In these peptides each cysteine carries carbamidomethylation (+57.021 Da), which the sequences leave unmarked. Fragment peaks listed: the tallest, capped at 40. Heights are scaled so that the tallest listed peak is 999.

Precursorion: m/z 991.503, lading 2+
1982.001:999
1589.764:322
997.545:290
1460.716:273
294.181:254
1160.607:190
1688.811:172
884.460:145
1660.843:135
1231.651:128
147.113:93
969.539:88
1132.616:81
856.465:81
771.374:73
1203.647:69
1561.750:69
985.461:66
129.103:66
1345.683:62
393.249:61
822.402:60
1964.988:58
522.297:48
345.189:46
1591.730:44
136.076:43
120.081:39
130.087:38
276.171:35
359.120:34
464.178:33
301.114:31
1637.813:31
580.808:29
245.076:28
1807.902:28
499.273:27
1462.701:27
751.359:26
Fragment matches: y1 (147.113); y2 (294.181); y3 (393.249); y4 (522.297); y6 (751.359); y7 (822.402); y8 (985.461); y14 (1637.813); b3 (345.189); b7 (771.374); b8 (884.460); b9 (997.545); b9²⁺ (499.273); b10 (1160.607); b10²⁺ (580.808); b11 (1231.651); b12 (1345.683); b13 (1460.716); b14 (1589.764); b15 (1688.811); y1-H2O (129.103); y1-NH3 (130.087); y2-H2O (276.171); a8 (856.465); a10 (1132.616); a11 (1203.647); prec (1982.001); int(DE) (245.076); int(AND) (301.114); int(NDE) (359.120); int(YAND) (464.178); immonium F (120.081); immonium Y (136.076)
Sequences that fit:
1) TSRPNTNILYANDEVFK	confident
Chemical formula: C87H136N24O29 | Matched intensity: 90% | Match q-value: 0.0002 | Protein match: transketolase (LOC113499721, A0A7E5W6G7) | Position in protein: 472-488 | Protein's organism: Trichoplusia ni | Precursor neutral mass: 1980.991 Da

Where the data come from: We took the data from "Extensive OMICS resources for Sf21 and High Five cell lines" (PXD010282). The study's record names Spodoptera frugiperda and Trichoplusia ni. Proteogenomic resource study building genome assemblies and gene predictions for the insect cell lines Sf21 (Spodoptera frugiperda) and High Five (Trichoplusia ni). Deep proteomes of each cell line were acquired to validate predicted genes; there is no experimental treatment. Conditions of this sample: strain: High Five; material: cells; extract: tryptic peptides, high pH reversed-phase prefractionated; method: MaxQuant Andromeda peak list, HCD FTMS. enzyme=trypsin. The peak lists were processed by MaxQuant, which moves fragments of known charge to their 1+ m/z.